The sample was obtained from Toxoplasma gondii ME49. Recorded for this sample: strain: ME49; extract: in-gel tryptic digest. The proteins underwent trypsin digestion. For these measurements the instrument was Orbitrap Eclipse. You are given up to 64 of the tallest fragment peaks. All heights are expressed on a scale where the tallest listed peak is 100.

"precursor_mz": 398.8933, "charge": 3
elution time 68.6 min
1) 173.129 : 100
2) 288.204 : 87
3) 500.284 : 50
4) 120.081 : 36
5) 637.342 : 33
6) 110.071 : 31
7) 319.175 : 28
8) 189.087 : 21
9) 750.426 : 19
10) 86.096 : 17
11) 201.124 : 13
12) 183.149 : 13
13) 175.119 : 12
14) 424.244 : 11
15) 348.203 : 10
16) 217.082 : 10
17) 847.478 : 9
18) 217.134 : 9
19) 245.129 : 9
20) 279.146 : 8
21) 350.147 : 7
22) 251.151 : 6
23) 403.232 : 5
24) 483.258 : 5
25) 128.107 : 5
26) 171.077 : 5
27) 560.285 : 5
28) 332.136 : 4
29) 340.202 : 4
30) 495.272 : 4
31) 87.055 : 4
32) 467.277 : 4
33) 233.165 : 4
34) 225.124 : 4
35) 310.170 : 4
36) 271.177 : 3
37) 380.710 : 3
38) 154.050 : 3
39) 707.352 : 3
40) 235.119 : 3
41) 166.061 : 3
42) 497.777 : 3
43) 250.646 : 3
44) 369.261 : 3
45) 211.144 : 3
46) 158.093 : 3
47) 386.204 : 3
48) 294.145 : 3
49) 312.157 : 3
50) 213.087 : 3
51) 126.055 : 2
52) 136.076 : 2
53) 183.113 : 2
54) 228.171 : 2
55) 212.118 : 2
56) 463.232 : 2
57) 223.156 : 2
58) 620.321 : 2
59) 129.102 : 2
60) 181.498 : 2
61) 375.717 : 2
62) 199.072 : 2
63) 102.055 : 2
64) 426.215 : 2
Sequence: SLFPIHPDLR
How sure: very strong
Mods: none | Mass error: +2.0 ppm | Cleavages seen: 8 of 9 | Source protein: RNA methyltransferase (TGME49_285950, S8F8I2) | Residues: 565-574 | Taxon: Toxoplasma gondii | Order taken from the database: S1-L2
Assigned peaks: 173.13 a2, 288.20 y2, 500.28 y4, 120.08 F immonium, 637.34 y5, 110.07 H immonium, 319.18 y5²⁺, 750.43 y6, 86.10 L/I immonium, 201.12 b2, 183.15 int(PI-CO), 175.12 y1, 424.24 y7²⁺, 348.20 int(PIH), 847.48 y7, 217.13 int(FP-CO), 245.13 int(FP), 350.15 int(HPD), 251.15 int(IH), 403.23 y3, 483.26 y4-NH3, 560.29 int(PIHPD), 495.27 int(FPIH), 310.17 y5-H2O²⁺, 271.18 y2-NH3, 235.12 int(HP), 497.78 y8²⁺, 250.65 y4²⁺, 211.14 int(PI), 158.09 y1-NH3, 386.20 y3-NH3, 213.09 int(PD), 183.11 b2-H2O, 463.23 int(IHPD), 223.16 int(IH-CO), 620.32 y5-NH3, 375.72 y6²⁺